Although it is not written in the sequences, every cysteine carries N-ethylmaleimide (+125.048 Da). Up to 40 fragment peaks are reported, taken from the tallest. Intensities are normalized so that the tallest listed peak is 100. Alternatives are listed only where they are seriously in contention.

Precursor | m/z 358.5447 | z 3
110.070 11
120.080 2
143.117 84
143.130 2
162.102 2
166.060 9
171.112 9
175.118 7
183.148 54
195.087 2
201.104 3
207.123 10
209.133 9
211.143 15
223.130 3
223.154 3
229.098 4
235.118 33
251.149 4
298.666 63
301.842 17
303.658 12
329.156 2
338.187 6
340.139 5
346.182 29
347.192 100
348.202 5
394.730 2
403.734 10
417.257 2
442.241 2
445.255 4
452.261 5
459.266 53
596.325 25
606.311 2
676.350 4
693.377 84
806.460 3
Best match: GLPLPHLGNR (confidence 0.75); alternatively GLPIPHLGNR (confidence 0.20)
Mass alone cannot separate the I and L versions.
Measured neutral mass: 1072.612 Da
Peak identities, assuming the first: H immonium 110.070; a2 143.117; b2 171.112; y1 175.118; LP-CO internal 183.148; PH-CO internal 207.123; LP internal 211.143; HL-CO internal 223.154; PH internal 235.118; HL internal 251.149; y5 2+ 298.666; y8 3+ 301.842; y3-NH3 329.156; y3 346.182; y6 2+ 347.192; LPH internal 348.202; y7 2+ 403.734; y4-NH3 442.241; PLPH internal 445.255; y8 2+ 452.261; y4 459.266; y5 596.325; y6-NH3 676.350; y6 693.377; y7 806.460

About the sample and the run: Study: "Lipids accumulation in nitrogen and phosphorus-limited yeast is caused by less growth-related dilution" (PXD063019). The study covers Yarrowia lipolytica and Rhodotorula toruloides. Cleaved with trypsin. Fragmentation | HCD.